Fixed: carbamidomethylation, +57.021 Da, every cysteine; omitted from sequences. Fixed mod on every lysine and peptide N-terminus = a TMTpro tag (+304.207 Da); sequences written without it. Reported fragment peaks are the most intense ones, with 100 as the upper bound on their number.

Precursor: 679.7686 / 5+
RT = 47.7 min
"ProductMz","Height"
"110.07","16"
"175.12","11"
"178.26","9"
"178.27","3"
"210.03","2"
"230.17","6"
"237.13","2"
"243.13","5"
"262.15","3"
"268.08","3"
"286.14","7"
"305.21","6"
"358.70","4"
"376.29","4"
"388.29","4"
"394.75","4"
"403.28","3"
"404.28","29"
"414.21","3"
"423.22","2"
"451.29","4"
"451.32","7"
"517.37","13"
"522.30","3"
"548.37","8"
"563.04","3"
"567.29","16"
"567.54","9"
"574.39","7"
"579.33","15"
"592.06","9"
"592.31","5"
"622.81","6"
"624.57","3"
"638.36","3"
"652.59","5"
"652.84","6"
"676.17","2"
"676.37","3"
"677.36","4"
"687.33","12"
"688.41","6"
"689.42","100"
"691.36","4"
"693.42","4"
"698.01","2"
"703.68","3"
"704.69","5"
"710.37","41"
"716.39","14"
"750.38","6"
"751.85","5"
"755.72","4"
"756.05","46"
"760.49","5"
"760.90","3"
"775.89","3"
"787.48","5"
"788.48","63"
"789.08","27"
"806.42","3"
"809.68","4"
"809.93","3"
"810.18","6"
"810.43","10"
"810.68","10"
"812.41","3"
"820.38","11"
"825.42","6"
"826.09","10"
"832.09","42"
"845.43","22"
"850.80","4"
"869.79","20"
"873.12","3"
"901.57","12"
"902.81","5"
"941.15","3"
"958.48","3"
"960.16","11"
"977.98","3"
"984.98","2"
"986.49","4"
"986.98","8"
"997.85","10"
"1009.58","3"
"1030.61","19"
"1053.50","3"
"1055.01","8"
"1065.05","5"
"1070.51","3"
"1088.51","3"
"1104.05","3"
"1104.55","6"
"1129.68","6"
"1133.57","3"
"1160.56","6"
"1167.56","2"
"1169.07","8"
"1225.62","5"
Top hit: VLGDVIEVHGKHEERQDEHGFISR (99%)
Elemental formula: C136[13C]14H238N40[15N]4O45; Precursor error: +0.8 ppm; Cleavages seen: 21 of 23; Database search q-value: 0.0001; Protein match: Alpha-crystallin B chain (Cryab, P23927); Measured neutral mass: 3393.807 Da; Residues whose order the peaks leave open: Q16-D17, F21-I22
Peak identities:
689.42 → b4+
788.48 → b5+
756.05 → y16+++
832.09 → y18+++
710.37 → y15+++
404.28 → b1+
789.08 → y17+++
845.43 → y7+
869.79 → y19+++
1030.61 → b7+
110.07 → imm H
579.33 → y5+
716.39 → y6+
517.37 → b2+
687.33 → y11++
901.57 → b6+
820.38 → y13++
960.16 → y22+++
175.12 → y1+
997.85 → y23+++
574.39 → b3+
286.14 → int LGD
305.21 → tag ion
1129.68 → b8+
622.81 → y10++
751.85 → y12++
1065.05 → y15++
243.13 → int IE
902.81 → y20+++
760.49 → a5+
691.36 → y14+++
376.29 → a1+
850.80 → b17+++
358.70 → y6++
1088.51 → y9+
522.30 → y4+
1133.57 → y16++
262.15 → y2+
676.37 → p-NH3^5
1070.51 → y9-H2O+
414.21 → y7-H2O++
941.15 → y21+++
237.13 → int VH
676.17 → p-H2O^5
423.22 → y7++

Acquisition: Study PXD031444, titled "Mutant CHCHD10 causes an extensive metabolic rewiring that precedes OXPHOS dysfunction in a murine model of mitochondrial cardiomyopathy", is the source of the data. Material from Mus musculus was analysed. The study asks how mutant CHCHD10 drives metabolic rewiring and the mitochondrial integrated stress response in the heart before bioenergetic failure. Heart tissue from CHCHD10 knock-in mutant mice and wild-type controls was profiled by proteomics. Conditions of this sample: material: heart. Proteolysis was carried out with trypsin. Instrument: Orbitrap Fusion Lumos (fragmentation by HCD).